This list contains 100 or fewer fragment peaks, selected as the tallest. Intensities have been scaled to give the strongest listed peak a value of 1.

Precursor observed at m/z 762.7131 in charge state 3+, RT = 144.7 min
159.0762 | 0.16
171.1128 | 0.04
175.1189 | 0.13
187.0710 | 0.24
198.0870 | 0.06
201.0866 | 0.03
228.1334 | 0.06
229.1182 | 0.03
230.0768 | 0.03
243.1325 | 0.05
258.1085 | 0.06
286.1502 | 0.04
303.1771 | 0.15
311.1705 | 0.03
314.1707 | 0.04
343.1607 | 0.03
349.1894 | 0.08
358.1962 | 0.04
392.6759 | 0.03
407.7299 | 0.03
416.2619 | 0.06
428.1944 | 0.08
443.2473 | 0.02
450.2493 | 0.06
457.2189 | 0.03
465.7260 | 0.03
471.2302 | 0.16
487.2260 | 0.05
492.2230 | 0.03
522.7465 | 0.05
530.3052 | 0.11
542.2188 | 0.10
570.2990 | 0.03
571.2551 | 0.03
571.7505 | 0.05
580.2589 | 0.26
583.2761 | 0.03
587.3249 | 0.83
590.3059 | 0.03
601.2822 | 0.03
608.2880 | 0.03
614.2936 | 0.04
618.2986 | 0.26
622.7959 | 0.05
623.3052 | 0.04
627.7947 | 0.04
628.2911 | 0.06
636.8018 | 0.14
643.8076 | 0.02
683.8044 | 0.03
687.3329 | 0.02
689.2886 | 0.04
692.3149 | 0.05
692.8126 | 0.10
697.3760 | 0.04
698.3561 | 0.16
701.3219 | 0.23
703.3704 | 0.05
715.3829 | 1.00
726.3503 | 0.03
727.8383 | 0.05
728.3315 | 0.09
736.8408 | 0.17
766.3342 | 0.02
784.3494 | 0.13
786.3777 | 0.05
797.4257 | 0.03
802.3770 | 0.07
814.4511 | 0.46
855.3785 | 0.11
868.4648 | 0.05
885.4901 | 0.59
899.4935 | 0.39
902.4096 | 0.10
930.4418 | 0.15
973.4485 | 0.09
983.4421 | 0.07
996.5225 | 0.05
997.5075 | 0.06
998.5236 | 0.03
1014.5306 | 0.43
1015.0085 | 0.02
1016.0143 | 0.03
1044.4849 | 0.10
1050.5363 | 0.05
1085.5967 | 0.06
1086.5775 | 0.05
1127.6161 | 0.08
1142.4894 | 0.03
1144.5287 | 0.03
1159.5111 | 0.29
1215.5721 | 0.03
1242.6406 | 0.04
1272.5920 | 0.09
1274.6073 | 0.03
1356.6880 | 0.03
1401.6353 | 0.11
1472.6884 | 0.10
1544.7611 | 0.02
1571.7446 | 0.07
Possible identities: {"DAAGRFPSQNDLEAVQGNIQR": "99%"}
Chemical formula: C95H152N32O34; Calculated mass: 2285.1149 Da; Bond coverage: 17 of 20; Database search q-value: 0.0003; Neutral mass: 2285.117 Da; Stretches of unproven order: D1-A2, G4-R5, P7-S8
Peaks accounted for:
- y(6), 715.38
- y(5), 587.32
- y(8), 885.49
- y(7), 814.45
- y(9), 1014.53
- b(11), 1159.51
- b(11)^2, 580.26
- b(6), 618.30
- b(2), 187.07
- b(13)^2, 701.32
- b(14)^2, 736.84
- a(2), 159.08
- b(5), 471.23
- y(6)-NH3, 698.36
- b(9), 930.44
- y(2), 303.18
- b(12)^2, 636.80
- y(1), 175.12
- y(4), 530.31
- b(13), 1401.64
- b(13)-NH3^2, 692.81
- b(10), 1044.48
- int(PSQND), 542.22
- b(14)-NH3^2, 728.33
- b(12), 1272.59
- y(10), 1127.62
- b(8), 802.38
- b(15), 1571.74
- b(3), 258.11
- y(3), 416.26
- y(9)-NH3, 997.51
- b(12)-NH3^2, 628.29
- int(VQ), 228.13
- b(10)^2, 522.75
- b(11)-NH3^2, 571.75
- y(8)-NH3, 868.46
- b(15)^2, 786.38
- b(13)-H2O^2, 692.31
- int(LE), 243.13
- y(19)^2, 1050.54
- y(9)-H2O, 996.52
- b(14)-H2O^2, 727.84
- y(6)^2, 358.20
- y(11), 1242.64
- int(LEA), 314.17
- b(12)-H2O^2, 627.79
- int(AV), 171.11
- y(2)-NH3, 286.15
- a(6), 590.31
- int(DL), 229.12
- int(NDL), 343.16
- b(11)-NH3, 1142.49
- b(11)-H2O^2, 571.26
- y(7)-NH3, 797.43
- int(ND), 230.08
- y(5)-NH3, 570.30
- int(EA), 201.09
- b(9)^2, 465.73
- y(12), 1356.69
- y(7)^2, 407.73
- y(18)^2, 1015.01
- y(8)^2, 443.25

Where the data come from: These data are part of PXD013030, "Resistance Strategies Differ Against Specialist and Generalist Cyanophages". Recorded for this sample: organism: Synechococcus; treatment: cyanophage infection. The digestion used trypsin. Setup: Q Exactive, HCD.